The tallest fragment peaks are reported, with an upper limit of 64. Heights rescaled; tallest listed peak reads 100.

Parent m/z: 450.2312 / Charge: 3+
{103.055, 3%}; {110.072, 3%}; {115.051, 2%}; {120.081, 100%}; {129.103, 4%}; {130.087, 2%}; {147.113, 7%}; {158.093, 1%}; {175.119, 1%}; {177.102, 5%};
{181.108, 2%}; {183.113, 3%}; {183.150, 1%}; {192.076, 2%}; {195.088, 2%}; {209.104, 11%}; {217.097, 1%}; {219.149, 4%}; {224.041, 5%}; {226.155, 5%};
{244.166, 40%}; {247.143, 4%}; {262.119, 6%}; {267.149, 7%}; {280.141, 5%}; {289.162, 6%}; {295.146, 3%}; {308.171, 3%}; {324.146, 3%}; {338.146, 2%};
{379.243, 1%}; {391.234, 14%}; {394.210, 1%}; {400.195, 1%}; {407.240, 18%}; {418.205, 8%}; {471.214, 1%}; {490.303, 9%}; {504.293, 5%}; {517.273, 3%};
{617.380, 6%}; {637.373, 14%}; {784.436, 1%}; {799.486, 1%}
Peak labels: 175.119: y1 +R; 289.162: y3 +GG; 418.205: y4 +E; 517.273: y5 +V; 324.146: b2 +WH; 471.214: b3 +F; 158.093: y1-NH3; 400.195: y4-H2O; 110.072: Imm-H; 120.081: Imm-F
Likeliest peptide: WHFTLFVEGGR (99%)
Theoretical neutral mass: 1347.6724 Da | Precursor error: -0.5 ppm | Explained intensity: 39% | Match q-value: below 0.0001 | Protein: Sulfite reductase [NADPH] hemoprotein beta-component (cysI, O32213) | Protein positions: 356-366 | Precursor neutral mass: 1347.672 Da

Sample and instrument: The sample originates from Bacillus subtilis subsp. subtilis str. 168. Recorded for this sample: strain: 168. Enzymatic digestion was performed using trypsin. Which instrument? Q Exactive.